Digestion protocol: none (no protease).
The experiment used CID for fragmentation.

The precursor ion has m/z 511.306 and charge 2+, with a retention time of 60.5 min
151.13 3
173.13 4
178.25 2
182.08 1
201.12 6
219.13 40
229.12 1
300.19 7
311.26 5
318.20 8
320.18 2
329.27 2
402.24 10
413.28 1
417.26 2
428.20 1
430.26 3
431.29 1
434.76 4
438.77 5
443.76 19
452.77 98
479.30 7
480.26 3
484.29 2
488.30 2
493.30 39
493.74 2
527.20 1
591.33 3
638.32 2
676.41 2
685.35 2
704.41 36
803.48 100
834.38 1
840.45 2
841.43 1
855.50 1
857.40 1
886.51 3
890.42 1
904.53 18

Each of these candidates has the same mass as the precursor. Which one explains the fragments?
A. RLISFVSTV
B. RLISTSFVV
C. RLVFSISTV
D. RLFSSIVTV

D, sequence RLFSSIVTV.

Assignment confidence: secure
Fragment ions: 201.12: y2-H2O, 219.13: y2, 300.19: y3-H2O, 318.20: y3, 402.24: b7++, 413.28: y4-H2O, 417.26: b3, 431.29: y4, 443.76: b8-H2O++, 452.77: b8++, 591.33: b5, 676.41: a6, 704.41: b6, 803.48: b7, 886.51: b8-H2O, 904.53: b8